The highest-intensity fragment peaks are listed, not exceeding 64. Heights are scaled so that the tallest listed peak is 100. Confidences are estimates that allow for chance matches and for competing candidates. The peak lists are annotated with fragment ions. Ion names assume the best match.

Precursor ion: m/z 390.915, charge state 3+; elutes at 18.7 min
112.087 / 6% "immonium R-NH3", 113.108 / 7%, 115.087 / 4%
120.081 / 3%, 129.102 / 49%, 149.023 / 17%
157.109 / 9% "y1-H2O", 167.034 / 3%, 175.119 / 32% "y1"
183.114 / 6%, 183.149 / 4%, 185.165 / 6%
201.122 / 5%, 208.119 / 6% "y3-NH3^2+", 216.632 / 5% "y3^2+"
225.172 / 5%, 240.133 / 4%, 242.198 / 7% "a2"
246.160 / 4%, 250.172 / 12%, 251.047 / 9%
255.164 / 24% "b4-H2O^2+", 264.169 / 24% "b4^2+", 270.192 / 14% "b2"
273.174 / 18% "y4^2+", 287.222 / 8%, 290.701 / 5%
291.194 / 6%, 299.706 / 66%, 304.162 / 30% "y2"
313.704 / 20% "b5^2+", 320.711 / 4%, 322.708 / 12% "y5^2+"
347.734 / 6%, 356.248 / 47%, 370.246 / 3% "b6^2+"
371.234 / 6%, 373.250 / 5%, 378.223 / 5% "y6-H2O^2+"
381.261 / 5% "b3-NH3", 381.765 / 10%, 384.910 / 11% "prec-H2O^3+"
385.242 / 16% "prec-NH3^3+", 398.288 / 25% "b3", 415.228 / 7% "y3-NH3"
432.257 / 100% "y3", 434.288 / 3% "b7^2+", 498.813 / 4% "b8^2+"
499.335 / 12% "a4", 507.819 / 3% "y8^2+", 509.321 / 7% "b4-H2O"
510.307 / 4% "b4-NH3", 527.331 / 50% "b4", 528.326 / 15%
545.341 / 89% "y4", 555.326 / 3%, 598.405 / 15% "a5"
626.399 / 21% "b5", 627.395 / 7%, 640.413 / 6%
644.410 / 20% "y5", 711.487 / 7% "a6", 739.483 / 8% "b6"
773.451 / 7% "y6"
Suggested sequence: RIKEVLKER
Match probability: 99%
Formula: C51H95N17O14; Monoisotopic mass: 1169.7244 Da; Taxon: Homo sapiens; Residues the ladder does not order: none

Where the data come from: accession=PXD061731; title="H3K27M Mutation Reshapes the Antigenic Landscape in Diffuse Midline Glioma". Organism of origin: Homo sapiens. The sample: strain: BT245; material: cells; genotype: H3K27M knockout (mutant H3F3A allele disrupted); health: diffuse midline glioma, H3K27-altered; treatment: untreated; medium: tumour stem medium; extract: HLA class I immunoprecipitation (W6/32). Protease: none. The instrument in this experiment was Orbitrap Exploris 480; ions were fragmented by HCD.